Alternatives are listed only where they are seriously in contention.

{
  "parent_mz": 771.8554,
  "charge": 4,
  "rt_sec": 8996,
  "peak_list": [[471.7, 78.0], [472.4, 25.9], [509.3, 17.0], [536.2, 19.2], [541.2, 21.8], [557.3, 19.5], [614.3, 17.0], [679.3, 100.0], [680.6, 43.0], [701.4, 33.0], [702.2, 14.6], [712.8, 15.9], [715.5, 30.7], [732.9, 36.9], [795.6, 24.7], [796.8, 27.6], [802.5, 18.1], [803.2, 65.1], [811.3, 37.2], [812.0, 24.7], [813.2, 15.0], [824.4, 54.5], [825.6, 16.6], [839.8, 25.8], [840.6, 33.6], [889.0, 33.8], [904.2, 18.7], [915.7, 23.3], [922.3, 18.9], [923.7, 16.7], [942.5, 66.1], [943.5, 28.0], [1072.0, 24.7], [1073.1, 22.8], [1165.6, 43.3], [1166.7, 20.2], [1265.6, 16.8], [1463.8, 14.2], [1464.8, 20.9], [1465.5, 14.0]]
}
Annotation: 557.3 = y5, 614.3 = y6, 701.4 = y7, 942.5 = y10, 471.7 = y10++, 536.2 = y11++, 811.3 = y17++, 839.8 = y18++, 904.2 = y19++, 679.3 = b8, 1463.8 = b16, 922.3 = b20++, 1072.0 = b23++, 802.5 = y17-H2O++, 702.2 = y7 iso1, 943.5 = y10 iso1
Putative peptide: GLP(+15.99)GPP(+15.99)GAP(+15.99)GPQGFQGPPGEP(+15.99)GEP(+15.99)GASGPMGPR - less likely, 35%; or none of these - more likely than not, 65%

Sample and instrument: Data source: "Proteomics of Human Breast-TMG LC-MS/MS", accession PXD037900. Conditions of this sample: organism: Homo sapiens; material: decellularized breast tissue extracellular matrix; method: nanoLC-MS/MS, LTQ-Orbitrap Elite. Digestion was done with trypsin. Ions fragmented via CID. Fragments were measured at unit resolution, so match them within 0.5 m/z.